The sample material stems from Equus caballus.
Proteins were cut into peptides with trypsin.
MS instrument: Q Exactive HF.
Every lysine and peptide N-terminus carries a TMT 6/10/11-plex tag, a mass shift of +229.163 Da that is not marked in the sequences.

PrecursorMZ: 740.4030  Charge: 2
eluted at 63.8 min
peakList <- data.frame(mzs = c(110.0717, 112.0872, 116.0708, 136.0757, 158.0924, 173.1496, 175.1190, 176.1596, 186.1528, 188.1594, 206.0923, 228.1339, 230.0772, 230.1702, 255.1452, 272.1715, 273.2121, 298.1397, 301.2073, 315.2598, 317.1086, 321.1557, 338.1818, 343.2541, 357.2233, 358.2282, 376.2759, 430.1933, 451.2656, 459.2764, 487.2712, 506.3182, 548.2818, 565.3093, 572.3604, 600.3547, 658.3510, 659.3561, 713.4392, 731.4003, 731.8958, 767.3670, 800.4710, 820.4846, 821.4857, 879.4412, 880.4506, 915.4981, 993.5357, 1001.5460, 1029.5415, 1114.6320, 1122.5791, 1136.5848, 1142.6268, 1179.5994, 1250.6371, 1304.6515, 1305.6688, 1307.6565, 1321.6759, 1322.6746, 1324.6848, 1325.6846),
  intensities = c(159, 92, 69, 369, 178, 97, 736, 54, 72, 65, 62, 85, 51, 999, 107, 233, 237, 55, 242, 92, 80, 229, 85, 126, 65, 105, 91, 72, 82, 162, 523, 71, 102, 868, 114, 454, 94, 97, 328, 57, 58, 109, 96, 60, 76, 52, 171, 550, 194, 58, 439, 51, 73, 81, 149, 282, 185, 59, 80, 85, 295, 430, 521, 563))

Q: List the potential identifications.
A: AGEILSDNLYR (confident)

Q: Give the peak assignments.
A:
* 112.0872 = imm(R-NH3)
* 136.0757 = imm(Y)
* 158.0924 = y1-NH3
* 175.1190 = y1
* 228.1339 = internal-NL
* 230.0772 = internal-DN
* 230.1702 = whole tag
* 273.2121 = a1
* 301.2073 = b1
* 317.1086 = internal-SDN
* 321.1557 = y2-NH3
* 338.1818 = y2
* 358.2282 = b2
* 430.1933 = internal-LSDN
* 451.2656 = y3
* 459.2764 = a3
* 487.2712 = b3
* 548.2818 = y4-NH3
* 565.3093 = y4
* 572.3604 = a4
* 600.3547 = b4
* 713.4392 = b5
* 731.4003 = prec-H2O²⁺
* 731.8958 = prec-NH3²⁺
* 767.3670 = y6
* 800.4710 = b6
* 880.4506 = y7
* 915.4981 = b7
* 993.5357 = y8
* 1001.5460 = a8
* 1029.5415 = b8
* 1114.6320 = a9
* 1122.5791 = y9
* 1142.6268 = b9
* 1179.5994 = y10

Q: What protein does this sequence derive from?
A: Nebulin (NEB, F6U1P4), residues 3163 to 3173.

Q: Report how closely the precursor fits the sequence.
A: Computed m/z 740.4039, giving -1.2 ppm error.

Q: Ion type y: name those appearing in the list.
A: y1, y2, y3, y4, y6, y7, y8, y9 and y10.